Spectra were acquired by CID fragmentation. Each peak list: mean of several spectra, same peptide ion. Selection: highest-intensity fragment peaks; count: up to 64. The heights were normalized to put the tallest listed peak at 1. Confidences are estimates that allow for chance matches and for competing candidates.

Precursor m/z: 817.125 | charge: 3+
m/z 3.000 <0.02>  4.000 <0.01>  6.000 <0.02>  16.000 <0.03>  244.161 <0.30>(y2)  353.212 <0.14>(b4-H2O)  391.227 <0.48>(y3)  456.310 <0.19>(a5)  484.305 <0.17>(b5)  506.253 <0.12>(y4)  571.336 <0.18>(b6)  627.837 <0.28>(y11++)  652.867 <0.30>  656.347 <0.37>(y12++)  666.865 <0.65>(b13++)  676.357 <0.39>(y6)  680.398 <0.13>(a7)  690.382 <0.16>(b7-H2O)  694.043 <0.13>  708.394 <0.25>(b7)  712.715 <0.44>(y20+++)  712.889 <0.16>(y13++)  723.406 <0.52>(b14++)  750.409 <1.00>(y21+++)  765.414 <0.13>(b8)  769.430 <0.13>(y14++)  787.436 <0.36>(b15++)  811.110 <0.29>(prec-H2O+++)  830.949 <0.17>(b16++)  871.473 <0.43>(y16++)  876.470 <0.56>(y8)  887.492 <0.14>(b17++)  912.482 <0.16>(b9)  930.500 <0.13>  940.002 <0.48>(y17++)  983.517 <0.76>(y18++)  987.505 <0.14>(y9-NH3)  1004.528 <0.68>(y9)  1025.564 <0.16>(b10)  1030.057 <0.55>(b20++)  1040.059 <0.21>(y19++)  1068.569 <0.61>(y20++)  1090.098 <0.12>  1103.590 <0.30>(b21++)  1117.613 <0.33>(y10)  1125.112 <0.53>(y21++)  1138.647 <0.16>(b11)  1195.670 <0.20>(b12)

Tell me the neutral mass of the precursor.
Neutral mass: 2448.353 Da; formula: (m/z − 1.00728) × 3.

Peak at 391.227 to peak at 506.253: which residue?
The match is aspartate (D): gap 115.026, residue mass 115.027.

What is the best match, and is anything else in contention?
SILGLSHGFLLGHLQSLGLDFPK (prob. 99%)